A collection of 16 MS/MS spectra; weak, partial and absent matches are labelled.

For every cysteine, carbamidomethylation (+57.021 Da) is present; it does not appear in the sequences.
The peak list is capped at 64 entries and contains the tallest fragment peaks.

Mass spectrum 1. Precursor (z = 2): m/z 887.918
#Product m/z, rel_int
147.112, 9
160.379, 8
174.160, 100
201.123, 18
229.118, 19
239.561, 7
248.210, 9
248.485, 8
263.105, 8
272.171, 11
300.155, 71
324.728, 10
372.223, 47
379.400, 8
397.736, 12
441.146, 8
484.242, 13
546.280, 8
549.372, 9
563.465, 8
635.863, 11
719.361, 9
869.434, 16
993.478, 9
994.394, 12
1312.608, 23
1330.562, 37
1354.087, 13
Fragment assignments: y_1 147.112; a_2 201.123; b_2 229.118; b_3 300.155; y_3 372.223; y_12 1312.608
ID: DLAYSETNYGFAAPQK
How sure: 90%
Other candidates: nothing close
Calculated mass: 1773.8210 Da | Protein's organism: Caenorhabditis elegans | Residues the ladder does not order: D1-L2, S5-A13, P14-Q15

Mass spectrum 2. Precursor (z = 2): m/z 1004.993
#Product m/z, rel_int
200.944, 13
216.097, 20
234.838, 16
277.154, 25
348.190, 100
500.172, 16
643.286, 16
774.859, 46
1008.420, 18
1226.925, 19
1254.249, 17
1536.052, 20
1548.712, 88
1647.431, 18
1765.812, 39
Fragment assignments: int. NT 216.097; b_2 277.154; b_3 348.190; y_14(2+) 774.859; y_14 1548.712
ID: YLALPSEENTQAVSETTR
How sure: 60%
Other candidates: nothing close

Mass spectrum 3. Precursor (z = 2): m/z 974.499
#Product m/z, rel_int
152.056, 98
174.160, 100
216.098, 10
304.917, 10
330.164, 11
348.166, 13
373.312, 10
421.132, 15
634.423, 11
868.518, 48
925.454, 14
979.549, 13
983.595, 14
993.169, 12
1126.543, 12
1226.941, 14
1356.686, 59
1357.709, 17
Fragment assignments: b_3 330.164; y_8 868.518; y_9-17 979.549; y_13 1356.686
ID: ESLYVSASDQPPAEITIK
How sure: 60%
Other candidates: nothing close

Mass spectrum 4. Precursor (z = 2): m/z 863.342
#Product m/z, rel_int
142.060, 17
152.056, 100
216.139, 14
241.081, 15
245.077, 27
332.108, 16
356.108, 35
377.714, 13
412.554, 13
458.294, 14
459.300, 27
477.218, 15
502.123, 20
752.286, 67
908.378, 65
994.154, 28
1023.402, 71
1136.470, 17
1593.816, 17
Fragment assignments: b_2-18 241.081; int. ED 245.077; int. DES 332.108; b_3-18 356.108; y_6 752.286; y_8 908.378; y_9 1023.402; y_10 1136.470
ID: EEDESIDGVSCDNEK
How sure: 90%
Other candidates: nothing close
Calculated mass: 1724.6683 Da | Protein's organism: Caenorhabditis elegans | Residues the ladder does not order: E1-S5, G8-V9, S10-K15

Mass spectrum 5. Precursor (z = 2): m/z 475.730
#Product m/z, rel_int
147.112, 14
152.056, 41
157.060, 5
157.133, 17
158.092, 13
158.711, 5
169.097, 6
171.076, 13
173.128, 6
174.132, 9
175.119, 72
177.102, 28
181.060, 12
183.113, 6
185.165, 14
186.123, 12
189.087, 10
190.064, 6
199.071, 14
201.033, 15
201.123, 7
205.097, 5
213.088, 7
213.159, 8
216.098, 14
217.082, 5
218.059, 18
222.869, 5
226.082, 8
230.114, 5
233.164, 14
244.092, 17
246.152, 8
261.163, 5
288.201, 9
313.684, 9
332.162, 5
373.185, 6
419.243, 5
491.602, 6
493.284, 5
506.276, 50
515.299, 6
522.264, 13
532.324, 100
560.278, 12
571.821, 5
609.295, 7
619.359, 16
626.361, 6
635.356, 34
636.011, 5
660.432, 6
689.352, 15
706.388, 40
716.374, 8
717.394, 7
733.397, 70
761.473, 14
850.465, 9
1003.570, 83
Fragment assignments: y_1-17 158.092; y_1 175.119; a_2 190.064; b_2 218.059; y_2 288.201; int. LSM 332.162; y_3 419.243; y_4 506.276; y_5 619.359; y_6-17 716.374; y_6 733.397
ID: GCNLSMLR
How sure: 99%
Other candidates: nothing close
Calculated mass: 949.4474 Da | Protein's organism: Caenorhabditis elegans | Residues the ladder does not order: G1-C2

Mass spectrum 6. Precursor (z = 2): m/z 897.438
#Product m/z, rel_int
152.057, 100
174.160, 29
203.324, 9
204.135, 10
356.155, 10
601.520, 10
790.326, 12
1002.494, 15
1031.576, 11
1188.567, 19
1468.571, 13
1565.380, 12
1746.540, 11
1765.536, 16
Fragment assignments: y_2 204.135; y_10 1002.494; y_11 1188.567
ID: YLSELWDANEGNVVGK
How sure: 60%
Other candidates: nothing close

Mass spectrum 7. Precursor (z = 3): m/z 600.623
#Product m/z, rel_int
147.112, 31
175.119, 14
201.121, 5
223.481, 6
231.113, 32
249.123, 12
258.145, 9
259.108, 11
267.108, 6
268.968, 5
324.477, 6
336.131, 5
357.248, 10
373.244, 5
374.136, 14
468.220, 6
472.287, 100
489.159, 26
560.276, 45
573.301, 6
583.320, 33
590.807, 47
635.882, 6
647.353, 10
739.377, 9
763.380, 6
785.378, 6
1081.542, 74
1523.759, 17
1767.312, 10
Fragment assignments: y_1 147.112; a_2 249.123; y_2-18 258.145; b_2-18 259.108; int. HE 267.108; b_3-18 374.136; b_4-18 489.159; y_11(2+) 590.807; y_12(2+) 647.353; y_7 739.377; y_10 1081.542; y_14 1523.759
ID: EFDDLVARDPSAAHEK
How sure: 90%
Other candidates: nothing close
Calculated mass: 1798.8486 Da | Protein's organism: Caenorhabditis elegans | Residues the ladder does not order: E1-F2, A7-D9, P10-E15

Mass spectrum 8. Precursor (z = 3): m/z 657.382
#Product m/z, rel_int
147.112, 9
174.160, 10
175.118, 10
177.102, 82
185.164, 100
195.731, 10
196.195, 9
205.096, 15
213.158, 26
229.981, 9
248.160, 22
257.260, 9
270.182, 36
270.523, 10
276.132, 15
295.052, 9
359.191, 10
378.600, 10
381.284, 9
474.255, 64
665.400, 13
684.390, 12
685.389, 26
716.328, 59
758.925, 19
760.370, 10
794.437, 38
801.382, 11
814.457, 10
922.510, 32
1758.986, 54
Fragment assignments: y_1 147.112; a_2 185.164; b_2 213.158; y_2 248.160; b_3 270.182; int. FQ 276.132; y_3-18 359.191; y_4 474.255; y_6 684.390; y_12(2+) 685.389; y_13(2+) 758.925; y_14(2+) 794.437
ID: VLGLAFQSTLQKPIPETK
How sure: 99%
Other candidates: nothing close
Calculated mass: 1969.1248 Da | Protein's organism: Caenorhabditis elegans | Residues the ladder does not order: V1-L2, Q7-K12, P13-I14, P15-E16

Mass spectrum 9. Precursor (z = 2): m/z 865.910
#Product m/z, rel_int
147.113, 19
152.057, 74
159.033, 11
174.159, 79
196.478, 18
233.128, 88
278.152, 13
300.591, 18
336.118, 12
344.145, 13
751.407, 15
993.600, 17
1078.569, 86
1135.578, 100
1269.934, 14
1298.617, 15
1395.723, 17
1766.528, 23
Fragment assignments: y_1 147.113; y_2 278.152; b_3 336.118; y_7 751.407; y_10 1078.569; y_11 1135.578; y_13 1395.723
ID: GDYPYGPMVASTTLMK
How sure: 90%
Other candidates: nothing close
Calculated mass: 1729.8055 Da | Protein's organism: Caenorhabditis elegans | Residues the ladder does not order: G1-Y3, P4-Y5, P7-V9, A10-L14

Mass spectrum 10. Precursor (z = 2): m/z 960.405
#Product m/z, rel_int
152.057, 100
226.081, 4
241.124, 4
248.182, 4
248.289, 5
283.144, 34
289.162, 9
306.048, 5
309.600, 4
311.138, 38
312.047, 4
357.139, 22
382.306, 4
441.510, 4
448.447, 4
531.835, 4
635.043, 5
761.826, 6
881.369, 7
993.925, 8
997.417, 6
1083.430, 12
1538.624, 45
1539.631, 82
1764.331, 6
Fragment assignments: a_2 283.144; y_3 289.162; b_2 311.138; int. PGSD 357.139; y_8 881.369; y_10 1083.430; y_15 1538.624; y_15 M+1 1539.631
ID: YFAPGSDVSDAQDYDGGR
How sure: 90%
Other candidates: nothing close
Calculated mass: 1918.7969 Da | Protein's organism: Caenorhabditis elegans | Residues the ladder does not order: Y1-F2, P4-V8, S9-D10, A11-D15, G16-R18

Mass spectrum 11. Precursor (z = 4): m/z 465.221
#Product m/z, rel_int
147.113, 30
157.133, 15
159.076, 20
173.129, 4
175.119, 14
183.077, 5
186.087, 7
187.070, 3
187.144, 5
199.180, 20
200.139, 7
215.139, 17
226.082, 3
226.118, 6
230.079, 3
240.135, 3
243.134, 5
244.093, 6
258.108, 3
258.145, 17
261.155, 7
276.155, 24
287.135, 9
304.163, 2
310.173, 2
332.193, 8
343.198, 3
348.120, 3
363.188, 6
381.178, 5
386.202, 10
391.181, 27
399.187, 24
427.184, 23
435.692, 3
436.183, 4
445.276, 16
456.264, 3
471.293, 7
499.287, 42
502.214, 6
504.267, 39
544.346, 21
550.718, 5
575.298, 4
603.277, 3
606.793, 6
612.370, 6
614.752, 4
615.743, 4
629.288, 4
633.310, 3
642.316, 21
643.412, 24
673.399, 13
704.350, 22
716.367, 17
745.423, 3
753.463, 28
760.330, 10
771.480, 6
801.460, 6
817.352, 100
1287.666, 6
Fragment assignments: y_1 147.113; b_2 200.139; int. AEG 258.108; y_2-18 258.145; y_2 276.155; y_3 363.188; b_4 386.202; y_7-18(2+) 435.692; y_7-17(2+) 436.183; a_5 471.293; b_5 499.287; y_8(2+) 502.214; y_9-17(2+) 550.718; b_6 612.370; y_10-18(2+) 614.752; y_5 629.288; y_6 760.330
ID: KAEGILENDQMEHSEK
How sure: 99%
Other candidates: nothing close
Calculated mass: 1856.8574 Da | Protein's organism: Caenorhabditis elegans | Residues the ladder does not order: K1-A2, E3-G4, E7-N8, D9-Q10, E12-H13

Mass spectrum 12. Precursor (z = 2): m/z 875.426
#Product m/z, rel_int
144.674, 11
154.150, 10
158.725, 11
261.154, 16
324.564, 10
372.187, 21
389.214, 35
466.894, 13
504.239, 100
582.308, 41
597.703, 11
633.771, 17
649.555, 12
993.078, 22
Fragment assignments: b_3-18 372.187; y_3 389.214; b_5 504.239
ID: FIEGGPVPASYQDVDR
How sure: 60%
Other candidates: nothing close

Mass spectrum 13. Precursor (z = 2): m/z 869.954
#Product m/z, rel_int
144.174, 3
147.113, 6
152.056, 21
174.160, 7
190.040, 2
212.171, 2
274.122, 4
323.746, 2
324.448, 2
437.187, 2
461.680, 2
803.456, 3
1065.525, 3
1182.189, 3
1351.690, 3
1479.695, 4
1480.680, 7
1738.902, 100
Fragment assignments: y_1 147.113; b_7 803.456; b_9 1065.525; b_13 1479.695; p 1738.902
ID: IREYAIGFDGVEELK
How sure: 90%
Other candidates: nothing close
Calculated mass: 1737.8938 Da | Protein's organism: Caenorhabditis elegans | Residues the ladder does not order: I1-G7, F8-D9, G10-E13

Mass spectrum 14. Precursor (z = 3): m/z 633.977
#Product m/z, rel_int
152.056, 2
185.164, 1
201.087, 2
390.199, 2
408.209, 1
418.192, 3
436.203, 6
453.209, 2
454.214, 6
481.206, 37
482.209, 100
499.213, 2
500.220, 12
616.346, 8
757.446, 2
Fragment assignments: y_5 616.346
ID: SDFSSEYLQQVPVCIK
How sure: 60%
Other candidates: nothing close

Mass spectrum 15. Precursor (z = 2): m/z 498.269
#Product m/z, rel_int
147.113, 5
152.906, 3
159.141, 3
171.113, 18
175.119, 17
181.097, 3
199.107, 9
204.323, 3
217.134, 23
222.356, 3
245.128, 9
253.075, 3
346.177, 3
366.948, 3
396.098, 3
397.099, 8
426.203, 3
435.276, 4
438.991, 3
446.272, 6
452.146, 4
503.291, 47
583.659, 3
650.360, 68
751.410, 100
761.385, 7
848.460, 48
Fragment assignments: int. PT-28 171.113; y_1 175.119; int. PT-18 181.097; int. PT 199.107; a_2 217.134; b_2 245.128; b_3 346.177; y_4 446.272; y_5 503.291; y_6 650.360; y_7 751.410; y_8 848.460
ID: FPTFGSALR
How sure: 99%
Other candidates: nothing close
Calculated mass: 994.5236 Da | Protein's organism: Caenorhabditis elegans | Residues the ladder does not order: S6-L8

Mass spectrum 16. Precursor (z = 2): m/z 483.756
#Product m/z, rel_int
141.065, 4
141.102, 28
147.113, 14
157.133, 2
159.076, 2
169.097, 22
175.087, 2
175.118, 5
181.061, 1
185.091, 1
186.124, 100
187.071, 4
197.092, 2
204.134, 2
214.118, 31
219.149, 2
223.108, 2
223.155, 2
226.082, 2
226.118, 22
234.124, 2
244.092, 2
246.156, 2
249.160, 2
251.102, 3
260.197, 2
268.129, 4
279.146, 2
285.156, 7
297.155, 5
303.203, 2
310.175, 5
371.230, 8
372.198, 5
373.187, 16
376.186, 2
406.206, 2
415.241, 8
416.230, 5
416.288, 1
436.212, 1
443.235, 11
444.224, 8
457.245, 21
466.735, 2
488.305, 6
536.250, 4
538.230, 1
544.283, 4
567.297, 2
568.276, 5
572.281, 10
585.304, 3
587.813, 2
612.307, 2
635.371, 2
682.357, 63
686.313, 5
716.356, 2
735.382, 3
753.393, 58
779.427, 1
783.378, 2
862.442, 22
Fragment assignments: int. AP-28 141.102; y_1 147.113; int. AP 169.097; a_2 186.124; b_2-17 197.092; b_2 214.118; int. PQ 226.118; b_3-17 268.129; b_3 285.156; int. APQ 297.155; y_2 310.175; int. PQF 373.187; int. APQF 444.224; y_3 457.245; int. PQFY 536.250; y_4-18 567.297; y_4-17 568.276; y_4 585.304; y_5 682.357; y_6 753.393
ID: NVAPQFYK
How sure: 99%
Other candidates: nothing close
Calculated mass: 965.4971 Da | Protein's organism: Caenorhabditis elegans | Residues the ladder does not order: N1-V2

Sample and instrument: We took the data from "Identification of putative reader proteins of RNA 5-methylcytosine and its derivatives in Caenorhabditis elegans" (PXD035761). The sample analysed here came from Caenorhabditis elegans. Enzyme: trypsin. MS/MS acquired on Q Exactive. Peaks come from MaxQuant's processed lists, in which most multiply charged fragments are given as 1+.